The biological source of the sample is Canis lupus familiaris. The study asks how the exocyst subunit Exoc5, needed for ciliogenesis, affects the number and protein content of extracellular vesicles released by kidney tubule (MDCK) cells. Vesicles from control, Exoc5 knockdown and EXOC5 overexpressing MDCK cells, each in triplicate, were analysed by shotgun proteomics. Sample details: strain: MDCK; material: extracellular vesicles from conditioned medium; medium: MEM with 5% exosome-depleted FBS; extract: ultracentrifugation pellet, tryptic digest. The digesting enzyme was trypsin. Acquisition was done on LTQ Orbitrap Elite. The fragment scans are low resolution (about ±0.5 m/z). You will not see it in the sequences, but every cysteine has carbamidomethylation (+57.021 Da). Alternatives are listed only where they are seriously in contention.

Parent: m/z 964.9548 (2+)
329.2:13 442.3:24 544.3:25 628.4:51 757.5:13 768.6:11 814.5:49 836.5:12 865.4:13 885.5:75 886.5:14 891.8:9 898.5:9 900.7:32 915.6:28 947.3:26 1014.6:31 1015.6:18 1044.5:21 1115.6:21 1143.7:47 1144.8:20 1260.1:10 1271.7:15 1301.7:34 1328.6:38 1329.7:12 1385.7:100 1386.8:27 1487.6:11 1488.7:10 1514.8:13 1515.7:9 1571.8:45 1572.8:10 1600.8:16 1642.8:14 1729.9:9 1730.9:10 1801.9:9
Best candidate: KASAGEGGQEEAGEGELGPR
Est. probability: 99%
Mods: none | Chemical formula: C77H125N25O33 | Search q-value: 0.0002 | Protein match: VCP nuclear cofactor family member 1 (A0A8C0RAM1) | Residues the ladder does not order: G15-E16, G18-R20
Matched peaks:
329.2 13 y3
442.3 24 y4
544.3 25 b6
628.4 51 y6
757.5 13 y7
768.6 11 b9-H2O
814.5 49 y8
836.5 12 unassigned
865.4 13 y18²⁺
885.5 75 y9
886.5 14 y9 iso1
891.8 9 unassigned
898.5 9 b10-NH3
900.7 32 y19²⁺
915.6 28 b10
947.3 26 unassigned
1014.6 31 y10
1015.6 18 y10 iso1
1044.5 21 b11
1115.6 21 b12
1143.7 47 y11
1144.8 20 y11 iso1
1260.1 10 unassigned
1271.7 15 y12
1301.7 34 b14
1328.6 38 y13
1329.7 12 y13 iso1
1385.7 100 y14
1386.8 27 y14 iso1
1487.6 11 b16
1488.7 10 b16 iso1
1514.8 13 y15
1515.7 9 y15 iso1
1571.8 45 y16
1572.8 10 y16 iso1
1600.8 16 b17
1642.8 14 y17
1729.9 9 y18
1730.9 10 y18 iso1
1801.9 9 unassigned